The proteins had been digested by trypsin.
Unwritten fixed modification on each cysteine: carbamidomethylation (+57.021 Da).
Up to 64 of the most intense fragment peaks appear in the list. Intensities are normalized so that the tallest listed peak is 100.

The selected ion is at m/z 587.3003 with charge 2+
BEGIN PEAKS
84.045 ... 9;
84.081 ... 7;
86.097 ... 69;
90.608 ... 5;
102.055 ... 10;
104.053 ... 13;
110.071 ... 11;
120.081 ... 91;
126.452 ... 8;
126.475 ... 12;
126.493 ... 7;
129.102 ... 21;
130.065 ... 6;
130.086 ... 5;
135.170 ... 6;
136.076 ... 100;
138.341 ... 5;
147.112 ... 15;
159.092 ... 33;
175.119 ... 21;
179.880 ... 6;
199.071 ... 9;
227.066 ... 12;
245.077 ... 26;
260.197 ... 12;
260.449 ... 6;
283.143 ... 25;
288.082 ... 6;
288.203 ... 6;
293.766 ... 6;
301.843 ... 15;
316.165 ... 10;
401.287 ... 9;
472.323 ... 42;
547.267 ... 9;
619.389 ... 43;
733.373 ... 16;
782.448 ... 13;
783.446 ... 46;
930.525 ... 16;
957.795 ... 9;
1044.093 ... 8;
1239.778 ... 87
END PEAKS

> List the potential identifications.
EDFYFALLR
Match probability: 99%
Competing matches: none

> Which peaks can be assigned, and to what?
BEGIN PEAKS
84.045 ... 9 imm. E-H2O;
84.081 ... 7 unknown;
86.097 ... 69 imm. L/I;
90.608 ... 5 unknown;
102.055 ... 10 a1;
104.053 ... 13 unknown;
110.071 ... 11 unknown;
120.081 ... 91 imm. F;
126.452 ... 8 unknown;
126.475 ... 12 unknown;
126.493 ... 7 unknown;
129.102 ... 21 unknown;
130.065 ... 6 unknown;
130.086 ... 5 unknown;
135.170 ... 6 unknown;
136.076 ... 100 imm. Y;
138.341 ... 5 unknown;
147.112 ... 15 unknown;
159.092 ... 33 unknown;
175.119 ... 21 y1;
179.880 ... 6 unknown;
199.071 ... 9 unknown;
227.066 ... 12 b2-H2O;
245.077 ... 26 b2;
260.197 ... 12 unknown;
260.449 ... 6 unknown;
283.143 ... 25 unknown;
288.082 ... 6 unknown;
288.203 ... 6 y2;
293.766 ... 6 unknown;
301.843 ... 15 unknown;
316.165 ... 10 unknown;
401.287 ... 9 y3;
472.323 ... 42 y4;
547.267 ... 9 unknown;
619.389 ... 43 y5;
733.373 ... 16 unknown;
782.448 ... 13 y6;
783.446 ... 46 unknown;
930.525 ... 16 unknown;
957.795 ... 9 unknown;
1044.093 ... 8 unknown;
1239.778 ... 87 unknown
END PEAKS

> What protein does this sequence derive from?
SMP-LTD domain-containing protein (SMACR_05392, A0A8S8ZPQ6), residues 238 to 246.